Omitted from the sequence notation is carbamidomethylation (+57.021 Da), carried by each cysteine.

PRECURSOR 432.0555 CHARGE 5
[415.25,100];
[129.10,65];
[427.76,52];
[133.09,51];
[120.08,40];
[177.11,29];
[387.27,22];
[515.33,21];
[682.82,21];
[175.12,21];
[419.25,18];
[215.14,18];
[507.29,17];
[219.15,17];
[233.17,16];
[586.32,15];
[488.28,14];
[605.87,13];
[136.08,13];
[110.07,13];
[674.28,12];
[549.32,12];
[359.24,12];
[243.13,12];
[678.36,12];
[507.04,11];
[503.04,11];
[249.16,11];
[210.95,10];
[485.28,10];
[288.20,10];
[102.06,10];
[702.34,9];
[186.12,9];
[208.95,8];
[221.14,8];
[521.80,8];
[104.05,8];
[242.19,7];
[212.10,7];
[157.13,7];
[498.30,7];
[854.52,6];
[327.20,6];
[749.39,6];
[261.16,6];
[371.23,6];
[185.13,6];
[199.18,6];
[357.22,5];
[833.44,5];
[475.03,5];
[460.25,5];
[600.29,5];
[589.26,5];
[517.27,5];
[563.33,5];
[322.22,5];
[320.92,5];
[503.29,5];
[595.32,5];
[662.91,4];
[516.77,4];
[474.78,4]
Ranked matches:
#1 LEEGKYLILKDPNKQVIR [near certain, 99%]
Mods: none | Formula: C98H166N26O28 | Theoretical neutral mass: 2155.2365 Da | Matched intensity: 29% | Cleavages seen: 10 of 17 | Order not fixed by the main ion series: L1-E2, E3-L7, K10-D11, P12-N13
Peaks accounted for: 102.06 -> E immonium, 136.08 -> Y immonium, 175.12 -> y1, 215.14 -> a2, 243.13 -> b2, 288.20 -> y2, 322.22 -> y5^2, 357.22 -> internal LKD, 387.27 -> y3, 419.25 -> y7-NH3^2, 427.76 -> y7^2, 498.30 -> y4-NH3, 515.33 -> y4, 549.32 -> y9^2, 605.87 -> y10^2, 702.34 -> b6-H2O, 833.44 -> b7, 854.52 -> y7

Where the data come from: Species of origin: Homo sapiens. The sample: strain: HEK293T; medium: DMEM with 10% fetal calf serum and 2 mM glutamine; method: Q Exactive, HCD, label-free. Peptides were generated by digestion with trypsin. Fragmentation technique: HCD.